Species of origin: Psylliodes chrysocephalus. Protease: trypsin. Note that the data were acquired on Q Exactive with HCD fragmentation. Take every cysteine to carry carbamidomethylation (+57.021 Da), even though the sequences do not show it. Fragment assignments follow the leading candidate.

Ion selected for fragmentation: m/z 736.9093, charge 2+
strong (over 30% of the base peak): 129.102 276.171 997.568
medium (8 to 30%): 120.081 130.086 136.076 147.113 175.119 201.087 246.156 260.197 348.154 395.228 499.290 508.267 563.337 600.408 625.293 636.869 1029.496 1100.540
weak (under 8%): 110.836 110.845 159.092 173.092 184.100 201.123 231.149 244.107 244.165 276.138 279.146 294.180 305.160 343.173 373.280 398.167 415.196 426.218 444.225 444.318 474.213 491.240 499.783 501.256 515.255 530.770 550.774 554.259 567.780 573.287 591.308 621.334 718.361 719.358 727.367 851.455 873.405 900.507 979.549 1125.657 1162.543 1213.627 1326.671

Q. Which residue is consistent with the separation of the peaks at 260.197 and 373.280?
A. The interval measures 113.083 and matches leucine or isoleucine (L/I), residue mass 113.084.

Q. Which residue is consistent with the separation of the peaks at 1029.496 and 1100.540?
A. The spacing of 71.044 matches alanine (A), whose residue mass is 71.037.

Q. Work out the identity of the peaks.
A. 147.113 (y1 +K) | 260.197 (y2 +L) | 373.280 (y3 +I) | 444.318 (y4 +A) | 600.408 (y6 +GV) | 900.507 (y9 +GQD) | 997.568 (y10 +P) | 499.290 (y10²⁺) | 1125.657 (y11 +K) | 563.337 (y11²⁺) | 636.869 (y12²⁺ +F) | 201.087 (b2 +AE) | 348.154 (b3 +F) | 873.405 (b8) | 1029.496 (b10 +GV) | 515.255 (b10²⁺) | 1100.540 (b11 +A) | 550.774 (b11²⁺) | 1213.627 (b12 +I) | 129.102 (y1-H2O) | 130.086 (y1-NH3) | 979.549 (y10-H2O) | 173.092 (a2) | 276.171 (int FK) | 398.167 (int PGQD) | 554.259 (int PGQDGV) | 120.081 (immonium F)

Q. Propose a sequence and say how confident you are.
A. AEFKPGQDGVAILK 99%

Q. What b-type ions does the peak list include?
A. b2, b3, b8, b10, b11 and b12.

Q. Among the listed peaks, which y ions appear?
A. y1, y2, y3, y4, y6, y9, y10, y11 and y12.